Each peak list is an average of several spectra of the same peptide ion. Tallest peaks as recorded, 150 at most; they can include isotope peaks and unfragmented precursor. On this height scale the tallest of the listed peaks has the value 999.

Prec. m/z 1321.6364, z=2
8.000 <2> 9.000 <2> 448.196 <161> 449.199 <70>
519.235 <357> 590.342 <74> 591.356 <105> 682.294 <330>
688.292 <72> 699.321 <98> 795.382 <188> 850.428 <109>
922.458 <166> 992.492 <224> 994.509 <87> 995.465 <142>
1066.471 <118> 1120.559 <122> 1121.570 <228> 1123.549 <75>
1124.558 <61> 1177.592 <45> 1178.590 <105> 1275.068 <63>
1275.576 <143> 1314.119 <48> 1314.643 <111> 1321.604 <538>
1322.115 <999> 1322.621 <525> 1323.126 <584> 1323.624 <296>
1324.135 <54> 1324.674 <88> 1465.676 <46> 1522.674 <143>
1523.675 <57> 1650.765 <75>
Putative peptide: LYTLVEMAAQGPTGGSAEAIYAGEDK (confidence 90%)
Molecular formula: C115H180N28O41S
Share of listed intensity explained: 73%
Bonds covered: 11 of 25
Order not fixed by the main ion series: L1-V5, E6-M7, P12-S16, E18-A19, G23-K26
Fragment matches:
y4 448.196
y4 isotope 449.199
y5 519.235
b5 590.342
y6 682.294
y7 795.382
b7 850.428
b9 992.492
y9 995.465
y10 1066.471
b10 1120.559
b11 1177.592
parent++ 1321.604
parent++ isotope 1322.115
parent++ 2nd isotope 1322.621
parent++ 3rd isotope 1323.126
y15 1465.676
y16 1522.674
y16 isotope 1523.675
y17 1650.765

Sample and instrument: Species: Zea mays. Ion dissociation was performed by CID.